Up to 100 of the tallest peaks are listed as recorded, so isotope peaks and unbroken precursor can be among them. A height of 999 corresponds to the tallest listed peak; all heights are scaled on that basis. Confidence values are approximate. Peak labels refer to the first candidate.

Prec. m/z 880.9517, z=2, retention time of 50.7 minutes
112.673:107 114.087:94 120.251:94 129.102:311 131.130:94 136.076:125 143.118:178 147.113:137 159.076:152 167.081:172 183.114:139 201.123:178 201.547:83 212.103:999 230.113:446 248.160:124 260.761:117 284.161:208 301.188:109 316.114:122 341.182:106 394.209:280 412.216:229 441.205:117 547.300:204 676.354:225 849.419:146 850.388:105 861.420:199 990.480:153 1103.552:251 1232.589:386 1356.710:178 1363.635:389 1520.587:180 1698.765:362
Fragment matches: y1 at 147.113, y2 at 248.160, y5 at 547.300, y6 at 676.354, y8 at 861.420, y9 at 990.480, y10 at 1103.552, y11 at 1232.589, b2 at 159.076, b3 at 230.113, y1-18 at 129.102, b3-18 at 212.103, b5-18 at 412.216, internal VT-18 at 183.114, internal VT at 201.123, internal EGE at 316.114
Possible peptides:
#1 ASAVTVEIENAEGEITK | firm
Elemental formula: C74H125N19O30; Mass error: +2.8 ppm; Explained intensity: 57%; Cleavages seen: 10 of 16; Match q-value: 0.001; Peptide ends: one end was not made by the enzyme

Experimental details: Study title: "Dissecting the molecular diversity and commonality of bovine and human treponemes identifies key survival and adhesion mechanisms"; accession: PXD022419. The sample: organism: Treponema pedis; material: cell pellet. The digest was prepared with trypsin. MS/MS acquired on Q Exactive.